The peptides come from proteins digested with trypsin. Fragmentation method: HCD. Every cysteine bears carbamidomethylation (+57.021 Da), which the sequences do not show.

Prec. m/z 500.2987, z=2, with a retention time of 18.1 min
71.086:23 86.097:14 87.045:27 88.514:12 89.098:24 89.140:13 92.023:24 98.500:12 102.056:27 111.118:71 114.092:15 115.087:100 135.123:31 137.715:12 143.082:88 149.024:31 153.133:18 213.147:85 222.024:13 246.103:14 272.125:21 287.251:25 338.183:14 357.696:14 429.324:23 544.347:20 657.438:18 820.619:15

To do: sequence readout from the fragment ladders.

Precursor at m/z 500.2987 and 2+, hence neutral mass 998.583 Da.

y-ion series, C-terminus onward, starting at 19.018 (water plus a proton):
y1 153.133: +134.115 = K(+6.02)
y2 287.251: +134.118 = K(+6.02)
y4 429.324: +142.073 = a gap consistent with A + A
y5 544.347: +115.023 = D
y6 657.438: +113.091 = L/I
From: last y ion; to: whole peptide (MH+); difference: 342.15 = an unassigned stretch

The b ladder begins at 1.007 (a proton) and is read from the N-terminus:
b2 143.082: +142.075 = a gap consistent with A + A
b3 272.125: +129.043 = E

b 272.125 plus y 657.438 differs from the neutral mass plus two protons by 71.03 = A

Reading, N- to C-terminus: [142.075 Da]EALD[142.073 Da]K(+6)K(+6) (unresolved stretches are given as masses). L = Leu or Ile.

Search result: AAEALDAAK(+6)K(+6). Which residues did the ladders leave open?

142.075 = AA (calculated 142.074)
142.073 = AA (calculated 142.074)
Its calculated mass is 998.580 Da, and the precursor gives 998.583.

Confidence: 0.99
Peak identities:
a2: 115.087
b2: 143.082
y1-H2O: 135.123
imm E: 102.056
y2: 287.251
y4: 429.324
b3: 272.125
y5: 544.347
y1: 153.133
y6: 657.438
imm L/I: 86.097